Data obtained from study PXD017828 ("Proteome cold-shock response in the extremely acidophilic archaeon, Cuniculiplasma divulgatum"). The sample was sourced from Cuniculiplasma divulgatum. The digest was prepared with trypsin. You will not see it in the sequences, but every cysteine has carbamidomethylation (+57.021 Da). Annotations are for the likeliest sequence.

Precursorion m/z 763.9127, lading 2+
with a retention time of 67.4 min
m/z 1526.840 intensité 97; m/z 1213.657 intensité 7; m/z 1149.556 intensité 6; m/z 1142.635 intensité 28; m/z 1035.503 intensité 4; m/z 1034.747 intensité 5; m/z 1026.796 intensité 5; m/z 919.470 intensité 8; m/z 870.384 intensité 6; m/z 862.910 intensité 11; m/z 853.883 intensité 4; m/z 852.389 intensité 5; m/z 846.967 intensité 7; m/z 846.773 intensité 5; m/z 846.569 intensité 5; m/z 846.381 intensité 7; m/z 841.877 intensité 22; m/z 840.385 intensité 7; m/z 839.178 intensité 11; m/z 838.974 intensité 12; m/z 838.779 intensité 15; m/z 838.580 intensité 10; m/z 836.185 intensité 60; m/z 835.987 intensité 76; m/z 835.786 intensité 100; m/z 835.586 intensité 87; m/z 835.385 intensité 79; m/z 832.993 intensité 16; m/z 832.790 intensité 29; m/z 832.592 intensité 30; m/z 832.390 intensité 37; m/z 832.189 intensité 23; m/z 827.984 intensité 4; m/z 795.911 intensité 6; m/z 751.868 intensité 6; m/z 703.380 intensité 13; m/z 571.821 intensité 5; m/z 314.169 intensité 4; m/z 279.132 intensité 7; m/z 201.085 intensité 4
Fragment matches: 201.09 = b2+, 314.17 = b3+, 1213.66 = y11+
Best candidate: EAIAPVSEIVEEIK 0.60 / something else 0.40